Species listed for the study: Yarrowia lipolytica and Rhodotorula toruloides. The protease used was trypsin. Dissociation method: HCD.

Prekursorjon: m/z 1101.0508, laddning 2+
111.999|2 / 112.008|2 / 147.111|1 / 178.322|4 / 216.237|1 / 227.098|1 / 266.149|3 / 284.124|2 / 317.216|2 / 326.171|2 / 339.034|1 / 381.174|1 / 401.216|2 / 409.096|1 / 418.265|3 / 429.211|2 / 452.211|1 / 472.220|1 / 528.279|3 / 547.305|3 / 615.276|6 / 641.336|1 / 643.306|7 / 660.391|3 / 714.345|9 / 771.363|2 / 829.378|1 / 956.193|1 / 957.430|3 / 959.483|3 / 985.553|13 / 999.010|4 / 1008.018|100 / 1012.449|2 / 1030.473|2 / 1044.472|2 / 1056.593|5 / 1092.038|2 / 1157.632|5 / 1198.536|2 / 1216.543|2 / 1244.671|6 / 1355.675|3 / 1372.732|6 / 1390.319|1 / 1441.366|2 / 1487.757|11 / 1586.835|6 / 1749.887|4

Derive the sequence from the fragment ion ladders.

Precursor neutral mass is 2200.087 Da (m/z 1101.0508, charge state 2+).

The y ladder begins at 19.018 (water plus a proton) and is read from the C-terminus:
y1 147.111: +128.093 = K
y3 317.216: +170.105 = perhaps A + V, or G + L/I (order unknown)
y4 418.265: +101.049 = T
y5 547.305: +129.040 = E
y6 660.391: +113.086 = L/I
y ion 985.553: +325.162 = a gap of unknown composition
y ion 1056.593: +71.040 = A
y ion 1157.632: +101.039 = T
y ion 1244.671: +87.039 = S
y ion 1372.732: +128.061 = Q
y ion 1487.757: +115.025 = D
y ion 1586.835: +99.078 = V
y ion 1749.887: +163.052 = Y
Going from the last y ion to the whole peptide (MH+): 451.21 = a gap of unknown composition

The b-ion series, read from the N-terminus, with a start of 1.007 (one proton):
b ion 284.124: +283.117 = perhaps P + W (order unknown)
b ion 381.174: +97.050 = P
b ion 452.211: +71.037 = A
b ion 615.276: +163.065 = Y
b ion 714.345: +99.069 = V
b ion 829.378: +115.033 = D
b ion 957.430: +128.052 = Q
b ion 1044.472: +87.042 = S
b ion 1216.543: +172.071 = perhaps A + T (order unknown)

That gives [gap 283.117]PAYVDQSTA[gap 325.162]LET[gap 170.105]K; these steps do not settle the rest. L is written for L/I.

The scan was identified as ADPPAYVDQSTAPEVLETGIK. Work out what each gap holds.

283.117 = ADP (calculated 283.117)
325.162 = PEV (calculated 325.164)
170.105 = GI (calculated 170.106)
The peptide's calculated mass is 2200.090 Da.

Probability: 99%
What each peak is:
- y1+, 147.111
- int(PPA), 266.149
- b3+, 284.124
- y3+, 317.216
- int(PEV), 326.171
- b4+, 381.174
- y4+, 418.265
- int(PPAY), 429.211
- b5+, 452.211
- int(PPAYV), 528.279
- y5+, 547.305
- b6+, 615.276
- int(PPAYVD), 643.306
- y6+, 660.391
- b7+, 714.345
- b8+, 829.378
- b9+, 957.430
- y18++, 959.483
- y9+, 985.553
- y19-H2O++, 999.010
- y19++, 1008.018
- b10+, 1044.472
- y10+, 1056.593
- prec-H2O++, 1092.038
- y11+, 1157.632
- b12-H2O+, 1198.536
- b12+, 1216.543
- y12+, 1244.671
- y13+, 1372.732
- y14+, 1487.757
- y15+, 1586.835
- y16+, 1749.887